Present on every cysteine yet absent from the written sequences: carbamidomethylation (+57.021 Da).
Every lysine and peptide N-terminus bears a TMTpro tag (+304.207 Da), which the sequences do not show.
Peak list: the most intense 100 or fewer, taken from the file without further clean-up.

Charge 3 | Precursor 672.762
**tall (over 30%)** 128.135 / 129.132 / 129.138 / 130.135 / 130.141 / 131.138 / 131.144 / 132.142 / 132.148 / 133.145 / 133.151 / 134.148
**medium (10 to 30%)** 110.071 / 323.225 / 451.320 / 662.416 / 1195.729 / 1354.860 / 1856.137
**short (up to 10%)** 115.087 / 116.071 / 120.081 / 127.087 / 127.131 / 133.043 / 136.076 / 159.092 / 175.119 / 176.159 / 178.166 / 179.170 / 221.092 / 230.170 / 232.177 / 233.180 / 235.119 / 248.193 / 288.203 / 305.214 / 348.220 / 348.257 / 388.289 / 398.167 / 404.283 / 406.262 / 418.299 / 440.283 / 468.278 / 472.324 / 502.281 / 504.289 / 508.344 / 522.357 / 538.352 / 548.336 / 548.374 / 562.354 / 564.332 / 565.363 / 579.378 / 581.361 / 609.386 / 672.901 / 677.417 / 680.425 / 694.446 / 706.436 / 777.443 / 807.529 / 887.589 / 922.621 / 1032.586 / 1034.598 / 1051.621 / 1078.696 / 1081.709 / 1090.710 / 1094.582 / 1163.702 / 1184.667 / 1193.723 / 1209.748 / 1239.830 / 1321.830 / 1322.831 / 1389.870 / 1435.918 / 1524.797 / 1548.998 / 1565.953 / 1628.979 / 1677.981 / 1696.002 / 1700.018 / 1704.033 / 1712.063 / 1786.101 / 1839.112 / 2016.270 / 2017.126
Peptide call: YLILKDPNK
How sure: almost certain
Theoretical neutral mass: 2015.2601 Da
Intensity explained: 80%
Stretches of unproven order: none
Assigned peaks: 451.320 is y1, 565.363 is y2, 662.416 is y3, 777.443 is y4, 1209.748 is y5, 1435.918 is y7, 1548.998 is y8, 468.278 is b1, 581.361 is b2, 694.446 is b3, 807.529 is b4, 1239.830 is b5, 1354.860 is b6, 1565.953 is b8, 548.336 is y2-NH3, 440.283 is a1, 2016.270 is precursor, 136.076 is immonium Y, 305.214 is tag ion, 127.131 is tag reporter, 128.135 is tag reporter, 129.132 is tag reporter, 129.138 is tag reporter, 130.135 is tag reporter, 130.141 is tag reporter, 131.138 is tag reporter, 131.144 is tag reporter, 132.142 is tag reporter, 132.148 is tag reporter, 133.145 is tag reporter, 133.151 is tag reporter, 134.148 is tag reporter

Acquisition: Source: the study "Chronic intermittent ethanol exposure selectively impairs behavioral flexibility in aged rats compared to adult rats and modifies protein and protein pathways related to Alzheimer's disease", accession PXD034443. Source organism: Rattus norvegicus. Conditions of this sample: material: hippocampus; time: aged (70 weeks old at start); tmt mix: ethanol gavage and water gavage rats; fraction: 24. Digestion enzyme: trypsin. Spectrometer: Q Exactive HF.